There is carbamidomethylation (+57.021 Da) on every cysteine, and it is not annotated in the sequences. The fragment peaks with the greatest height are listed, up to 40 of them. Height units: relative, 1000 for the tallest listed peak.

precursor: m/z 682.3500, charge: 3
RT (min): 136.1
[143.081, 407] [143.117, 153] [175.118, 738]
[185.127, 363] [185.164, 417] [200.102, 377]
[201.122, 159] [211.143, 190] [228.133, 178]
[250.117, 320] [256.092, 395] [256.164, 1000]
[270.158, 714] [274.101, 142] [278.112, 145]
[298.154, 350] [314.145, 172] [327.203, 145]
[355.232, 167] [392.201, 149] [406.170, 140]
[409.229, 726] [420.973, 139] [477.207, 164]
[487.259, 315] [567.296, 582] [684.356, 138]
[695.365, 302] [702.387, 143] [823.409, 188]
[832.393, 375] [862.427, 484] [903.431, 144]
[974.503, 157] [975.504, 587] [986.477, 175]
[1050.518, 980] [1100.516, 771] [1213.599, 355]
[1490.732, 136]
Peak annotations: 175.118 -> y1 | 409.229 -> y3 | 567.296 -> y5 | 823.409 -> y7 | 986.477 -> y8 | 1100.516 -> y9 | 1213.599 -> y10 | 143.081 -> b2 | 256.164 -> b3 | 355.232 -> b4 | 392.201 -> y3-NH3 | 185.127 -> int(AL) | 200.102 -> int(AQ) | 228.133 -> int(IN) | 250.117 -> int(NY-CO) | 278.112 -> int(NY) | 314.145 -> int(AQN) | 406.170 -> int(QNY) | 477.207 -> int(AQNY)
Peptide matches: {"AALVAQNYINYQQGTPHR picked at isotope +1": "probable, 90%"}
Modifications: none | Calculated monoisotopic mass: 2043.0286 Da | Explained intensity: 52% | Backbone bonds with an ion: 10 of 17 | Protein: Latexin (LXN, Q9BS40) | Residues: 13-30 | Precursor neutral mass: 2044.028 Da (M+1 peak) | Residues the ladder does not order: A5-Y8, G14-T15, P16-H17

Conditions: The sample originates from Homo sapiens. Recorded for this sample: material: ectopic endometriotic stromal cells; method: SILAC spike-in standard, Q Exactive LC-MS/MS. enzyme=trypsin. Precursors were fragmented using HCD.